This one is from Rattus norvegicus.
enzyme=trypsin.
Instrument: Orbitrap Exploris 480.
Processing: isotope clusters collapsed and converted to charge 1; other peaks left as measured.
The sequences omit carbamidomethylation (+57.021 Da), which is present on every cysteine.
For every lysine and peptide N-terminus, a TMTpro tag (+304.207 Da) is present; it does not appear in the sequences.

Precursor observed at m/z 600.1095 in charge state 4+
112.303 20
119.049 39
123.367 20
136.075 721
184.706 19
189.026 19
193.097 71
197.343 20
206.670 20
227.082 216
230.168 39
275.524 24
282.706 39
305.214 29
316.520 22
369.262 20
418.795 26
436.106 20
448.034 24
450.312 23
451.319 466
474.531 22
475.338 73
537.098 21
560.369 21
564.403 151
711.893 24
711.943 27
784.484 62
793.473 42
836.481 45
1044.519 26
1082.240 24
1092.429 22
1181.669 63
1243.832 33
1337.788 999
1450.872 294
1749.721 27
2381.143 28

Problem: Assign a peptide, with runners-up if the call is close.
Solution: KVLGTDDLYGYLK (99%)

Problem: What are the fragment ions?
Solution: 136.075 -> immonium Y, 282.706 -> y2^2, 305.214 -> whole tag, 369.262 -> b1^2, 418.795 -> b2^2, 451.319 -> y1, 475.338 -> b3^2, 564.403 -> y2, 784.484 -> y4, 1337.788 -> b7, 1450.872 -> b8

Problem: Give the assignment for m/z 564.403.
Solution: m/z 564.403 is labelled y2, which refers to the last 2 residues (LK), charge 1+.